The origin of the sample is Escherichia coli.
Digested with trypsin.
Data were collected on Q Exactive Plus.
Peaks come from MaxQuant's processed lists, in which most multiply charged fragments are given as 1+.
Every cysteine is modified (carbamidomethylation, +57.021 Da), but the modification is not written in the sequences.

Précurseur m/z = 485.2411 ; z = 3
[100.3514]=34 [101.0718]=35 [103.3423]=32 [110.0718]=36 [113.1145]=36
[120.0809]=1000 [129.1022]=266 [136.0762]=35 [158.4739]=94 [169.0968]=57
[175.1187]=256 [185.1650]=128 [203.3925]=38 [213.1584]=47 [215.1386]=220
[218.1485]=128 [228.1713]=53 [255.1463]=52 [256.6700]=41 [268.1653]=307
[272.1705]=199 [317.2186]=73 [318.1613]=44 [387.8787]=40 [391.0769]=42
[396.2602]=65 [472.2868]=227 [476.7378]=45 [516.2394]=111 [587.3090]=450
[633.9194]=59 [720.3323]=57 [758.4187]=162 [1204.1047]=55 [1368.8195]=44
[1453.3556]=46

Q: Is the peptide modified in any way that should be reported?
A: None.

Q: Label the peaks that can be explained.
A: y1 +R at 175.1187 | y2 +P at 272.1705 | y4 +TV at 472.2868 | y5 +D at 587.3090 | b5 at 516.2394 | b7 +FG at 720.3323 | y2-17 at 255.1463 | imm(F) at 120.0809

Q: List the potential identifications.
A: DGKTNFGFDTVPR, near certain